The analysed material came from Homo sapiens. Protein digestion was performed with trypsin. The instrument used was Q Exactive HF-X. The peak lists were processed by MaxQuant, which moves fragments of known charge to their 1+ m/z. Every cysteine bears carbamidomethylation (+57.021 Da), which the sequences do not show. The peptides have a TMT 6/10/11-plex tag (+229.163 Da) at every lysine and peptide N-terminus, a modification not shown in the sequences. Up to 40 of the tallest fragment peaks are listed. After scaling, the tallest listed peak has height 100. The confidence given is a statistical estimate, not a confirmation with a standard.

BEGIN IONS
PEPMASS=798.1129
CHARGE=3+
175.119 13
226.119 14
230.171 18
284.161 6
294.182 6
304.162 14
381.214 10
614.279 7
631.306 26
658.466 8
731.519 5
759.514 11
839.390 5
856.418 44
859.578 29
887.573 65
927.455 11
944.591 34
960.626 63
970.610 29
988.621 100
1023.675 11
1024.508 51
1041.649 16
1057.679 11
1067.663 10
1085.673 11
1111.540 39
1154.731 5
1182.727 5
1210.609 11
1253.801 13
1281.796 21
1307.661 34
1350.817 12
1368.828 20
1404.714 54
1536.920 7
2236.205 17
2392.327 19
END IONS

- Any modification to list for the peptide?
  No reportable modification.

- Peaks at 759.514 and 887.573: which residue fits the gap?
  That is a gap of 128.059, so it matches glutamine (Q) (residue mass 128.059).

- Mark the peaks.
  175.119: y1, 226.119: PQ internal, 230.171: cleaved tag, 284.161: PVS internal, 294.182: PPV internal, 304.162: y2, 381.214: PPVS internal, 614.279: y5-17, 631.306: y5, 658.466: b2, 731.519: a3, 759.514: b3, 839.390: y7-17, 856.418: y7, 859.578: a4, 887.573: b4, 927.455: y8, 960.626: a5, 970.610: b5-18, 988.621: b5, 1024.508: y9, 1057.679: a6, 1067.663: b6-18, 1085.673: b6, 1111.540: y10, 1154.731: a7, 1182.727: b7, 1210.609: y11, 1253.801: a8, 1281.796: b8, 1307.661: y12, 1350.817: b9-18, 1368.828: b9, 1404.714: y13, 1536.920: b11, 2392.327: precursor

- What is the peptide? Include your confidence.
  AKTQTPPVSPAPQPTEER (0.99)

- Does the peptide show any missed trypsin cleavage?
  1: after K2.